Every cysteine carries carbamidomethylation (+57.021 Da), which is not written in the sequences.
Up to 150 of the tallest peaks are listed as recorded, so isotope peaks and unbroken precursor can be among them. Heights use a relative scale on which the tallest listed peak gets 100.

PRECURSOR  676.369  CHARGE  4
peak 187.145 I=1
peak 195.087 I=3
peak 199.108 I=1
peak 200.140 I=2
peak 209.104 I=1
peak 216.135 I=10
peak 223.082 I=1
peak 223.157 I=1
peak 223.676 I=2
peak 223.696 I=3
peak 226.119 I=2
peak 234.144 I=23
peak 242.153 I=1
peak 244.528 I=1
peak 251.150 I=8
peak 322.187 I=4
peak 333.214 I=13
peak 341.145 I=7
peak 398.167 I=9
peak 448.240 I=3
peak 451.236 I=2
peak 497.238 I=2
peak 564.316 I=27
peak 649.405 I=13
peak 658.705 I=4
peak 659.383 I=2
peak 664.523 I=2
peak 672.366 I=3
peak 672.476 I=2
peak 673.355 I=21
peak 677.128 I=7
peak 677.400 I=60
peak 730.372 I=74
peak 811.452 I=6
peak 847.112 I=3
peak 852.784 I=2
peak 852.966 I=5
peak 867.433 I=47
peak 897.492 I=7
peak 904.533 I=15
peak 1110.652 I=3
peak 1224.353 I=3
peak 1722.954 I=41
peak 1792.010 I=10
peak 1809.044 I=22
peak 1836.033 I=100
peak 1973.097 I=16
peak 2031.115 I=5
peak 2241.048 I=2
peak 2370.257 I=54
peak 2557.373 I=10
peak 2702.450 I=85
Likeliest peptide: VAEALRQELGRIEGVTLHGPQDVSK (90%)
PTMs: none; Elemental formula: C116H196N36O38; Monoisotopic mass: 2701.4511 Da; Matched intensity: 71%; Protein: Putative cysteine desulfurase (csd, A0A060HNY5); Residues: 303-327; Species: Nitrososphaera viennensis; Measured neutral mass: 2701.447 Da
Identified fragments:
195.09  int(HG)
216.14  y2-H2O
223.16  int(LH-CO)
226.12  int(PQ)
234.14  y2
251.15  int(LH)
333.21  y3
341.15  int(PQD)
398.17  int(GPQD)
448.24  y4
673.36  y6
730.37  y7
811.45  b15++
852.78  b24+++
852.97  b16-H2O++
867.43  y8
1722.95  b16
1836.03  b17
1973.10  b18
2370.26  b22
2702.45  precursor

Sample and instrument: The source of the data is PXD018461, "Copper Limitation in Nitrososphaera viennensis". Source species: Nitrososphaera viennensis EN76. The sample: strain: EN76; material: cells; treatment: copper limitation (TETA chelator); time: 13 days; extract: TRIzol protein extract. Proteolysis was carried out with trypsin. For these measurements the instrument was Q Exactive Plus. Note that fragments of known charge are reported as if singly charged.